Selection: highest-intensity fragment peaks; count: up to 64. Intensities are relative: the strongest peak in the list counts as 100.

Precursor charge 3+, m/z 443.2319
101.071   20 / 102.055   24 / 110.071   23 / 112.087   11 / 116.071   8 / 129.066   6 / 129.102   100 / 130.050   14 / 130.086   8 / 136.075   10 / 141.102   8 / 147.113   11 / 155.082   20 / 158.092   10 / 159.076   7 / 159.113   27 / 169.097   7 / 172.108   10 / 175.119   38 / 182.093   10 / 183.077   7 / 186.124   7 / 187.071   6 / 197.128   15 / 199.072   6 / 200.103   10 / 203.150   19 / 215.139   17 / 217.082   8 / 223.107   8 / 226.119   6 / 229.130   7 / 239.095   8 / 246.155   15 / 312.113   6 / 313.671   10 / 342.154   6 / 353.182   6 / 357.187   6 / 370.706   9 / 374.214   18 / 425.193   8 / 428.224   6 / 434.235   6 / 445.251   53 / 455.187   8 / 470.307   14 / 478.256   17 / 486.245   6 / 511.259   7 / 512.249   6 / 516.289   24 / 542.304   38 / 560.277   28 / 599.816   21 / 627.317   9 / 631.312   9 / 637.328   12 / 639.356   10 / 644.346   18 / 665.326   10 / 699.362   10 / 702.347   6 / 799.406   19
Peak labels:
ion	m/z
y1	175.119
y2	246.155
y3	374.214
y4	445.251
y5	560.277
y6	631.312
y7	702.347
y8	799.406
y9++	478.256
y10++	542.304
y11++	599.816
b1	130.050
y1-NH3	158.092
y2-NH3	229.130
y3-NH3	357.187
y4-NH3	428.224
b4-H2O	511.259
b4-NH3	512.249
a1	102.055
a2	217.082
immonium Q	101.071
immonium R-NH3	112.087
Match: (ac)-SDKRPAADAQAR, probability 90%
Modified residues: acetylation on the N-terminus; Molecular formula: C53H90N20O20; Monoisotopic mass: 1326.6640 Da; Precursor error: +7.4 ppm; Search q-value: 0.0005; Residues the ladder does not order: none

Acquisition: The sample is from Sus scrofa domesticus. Sample details: strain: primary endometrial cells; material: extracellular vesicles from cell culture medium; medium: DMEM without fetal bovine serum. The digest was prepared with trypsin. Measurements were performed with Q Exactive as the instrument.